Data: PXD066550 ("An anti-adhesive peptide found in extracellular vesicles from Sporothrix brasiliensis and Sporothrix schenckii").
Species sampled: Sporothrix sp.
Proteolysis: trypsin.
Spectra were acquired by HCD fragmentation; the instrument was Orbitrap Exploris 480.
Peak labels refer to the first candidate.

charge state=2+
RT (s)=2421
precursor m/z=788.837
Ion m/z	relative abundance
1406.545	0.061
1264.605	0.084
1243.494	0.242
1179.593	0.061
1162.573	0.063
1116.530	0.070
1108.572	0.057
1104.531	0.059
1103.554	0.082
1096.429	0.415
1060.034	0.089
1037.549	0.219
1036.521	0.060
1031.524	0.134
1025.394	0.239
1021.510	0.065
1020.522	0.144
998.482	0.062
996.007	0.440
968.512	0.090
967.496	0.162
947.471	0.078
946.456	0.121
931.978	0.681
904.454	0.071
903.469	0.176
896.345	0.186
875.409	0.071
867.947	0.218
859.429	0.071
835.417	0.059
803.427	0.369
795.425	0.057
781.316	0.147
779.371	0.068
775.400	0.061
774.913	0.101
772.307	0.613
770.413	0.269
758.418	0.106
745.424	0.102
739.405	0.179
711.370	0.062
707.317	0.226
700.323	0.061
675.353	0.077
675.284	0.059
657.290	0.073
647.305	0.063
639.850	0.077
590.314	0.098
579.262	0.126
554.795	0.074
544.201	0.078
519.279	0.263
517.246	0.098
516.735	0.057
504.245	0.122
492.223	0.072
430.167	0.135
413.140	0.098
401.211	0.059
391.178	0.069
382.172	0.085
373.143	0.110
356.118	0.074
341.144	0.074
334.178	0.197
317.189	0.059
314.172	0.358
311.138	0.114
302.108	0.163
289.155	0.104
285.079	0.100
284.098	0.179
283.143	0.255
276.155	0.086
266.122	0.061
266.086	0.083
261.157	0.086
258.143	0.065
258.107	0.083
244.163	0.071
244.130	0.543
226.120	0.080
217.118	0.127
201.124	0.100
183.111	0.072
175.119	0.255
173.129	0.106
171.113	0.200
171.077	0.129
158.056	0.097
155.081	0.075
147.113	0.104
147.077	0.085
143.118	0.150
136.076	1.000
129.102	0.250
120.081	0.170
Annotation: -
Assignment: no confident match